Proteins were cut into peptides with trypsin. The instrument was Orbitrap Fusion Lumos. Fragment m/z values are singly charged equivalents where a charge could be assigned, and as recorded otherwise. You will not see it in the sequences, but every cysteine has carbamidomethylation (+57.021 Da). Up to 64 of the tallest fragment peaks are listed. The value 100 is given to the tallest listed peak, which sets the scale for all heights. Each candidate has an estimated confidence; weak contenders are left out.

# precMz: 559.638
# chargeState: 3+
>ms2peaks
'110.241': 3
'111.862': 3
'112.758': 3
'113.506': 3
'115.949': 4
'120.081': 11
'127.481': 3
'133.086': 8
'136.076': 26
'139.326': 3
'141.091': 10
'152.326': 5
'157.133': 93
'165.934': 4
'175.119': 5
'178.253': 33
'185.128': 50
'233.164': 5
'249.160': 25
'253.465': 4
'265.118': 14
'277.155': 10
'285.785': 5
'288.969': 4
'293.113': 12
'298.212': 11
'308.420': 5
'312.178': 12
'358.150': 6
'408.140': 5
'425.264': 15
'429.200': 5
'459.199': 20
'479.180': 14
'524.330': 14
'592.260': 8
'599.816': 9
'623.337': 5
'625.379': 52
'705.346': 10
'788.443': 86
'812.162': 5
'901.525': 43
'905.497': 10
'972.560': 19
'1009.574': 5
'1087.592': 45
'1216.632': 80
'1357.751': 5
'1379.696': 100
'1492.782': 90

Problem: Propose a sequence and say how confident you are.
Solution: ALLYEDALYTVLHR (confident)

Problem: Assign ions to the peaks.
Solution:
ion	m/z
Y immonium	136.076
a2	157.133
y1	175.119
b2	185.128
LY-CO internal	249.160
YT internal	265.118
LY internal	277.155
YE internal	293.113
b3	298.212
y2	312.178
YED internal	408.140
y3	425.264
EDAL internal	429.200
YEDA internal	479.180
y4	524.330
y10-H2O²⁺	599.816
y5	625.379
b6	705.346
y6	788.443
y7	901.525
y8	972.560
y9	1087.592
y10	1216.632
y11	1379.696
y12	1492.782

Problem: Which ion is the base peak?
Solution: m/z 1379.696: y11, the last 11 residues (YEDALYTVLHR), charge 1+.

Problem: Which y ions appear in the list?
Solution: y1, y2, y3, y4, y5, y6, y7, y8, y9, y10, y11 and y12.

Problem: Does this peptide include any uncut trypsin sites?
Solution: Zero missed sites.

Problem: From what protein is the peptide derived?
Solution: Protein unc-13 homolog D (UNC13D, Q70J99), residues 53 to 66.